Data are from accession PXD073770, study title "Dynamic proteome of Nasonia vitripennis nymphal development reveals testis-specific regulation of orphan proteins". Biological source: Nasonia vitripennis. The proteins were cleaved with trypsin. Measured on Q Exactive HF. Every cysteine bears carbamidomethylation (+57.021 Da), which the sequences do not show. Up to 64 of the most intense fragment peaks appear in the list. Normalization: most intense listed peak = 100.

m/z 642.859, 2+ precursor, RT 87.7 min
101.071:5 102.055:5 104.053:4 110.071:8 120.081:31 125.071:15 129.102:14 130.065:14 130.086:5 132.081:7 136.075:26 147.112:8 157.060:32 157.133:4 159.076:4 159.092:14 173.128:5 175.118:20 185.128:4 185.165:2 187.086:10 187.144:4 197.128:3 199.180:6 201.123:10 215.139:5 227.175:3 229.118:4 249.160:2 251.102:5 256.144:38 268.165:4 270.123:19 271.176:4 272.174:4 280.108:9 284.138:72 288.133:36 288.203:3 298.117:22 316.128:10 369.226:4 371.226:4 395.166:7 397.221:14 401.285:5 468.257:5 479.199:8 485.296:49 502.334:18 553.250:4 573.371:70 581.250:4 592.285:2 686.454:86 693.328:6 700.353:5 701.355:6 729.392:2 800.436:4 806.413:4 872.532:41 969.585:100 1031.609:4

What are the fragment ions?
a1 (102.055) | IA-CO internal (157.133) | imm(W) (159.092) | y1 (175.118) | IA internal (185.128) | TI-CO internal (187.144) | TI-H2O internal (197.128) | IL-CO internal (199.180) | TI internal (215.139) | IL internal (227.175) | WP-CO internal (256.144) | y2-NH3 (271.176) | WP internal (284.138) | a2 (288.133) | y2 (288.203) | b2-H2O (298.117) | b2 (316.128) | b3-H2O (395.166) | PWI internal (397.221) | y3 (401.285) | PWIA internal (468.257) | y8++ (485.296) | y4 (502.334) | y5 (573.371) | b4-H2O (581.250) | y6 (686.454) | y7 (872.532) | y8 (969.585)

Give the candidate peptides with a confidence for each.
EWPWIATILR - firm, 99%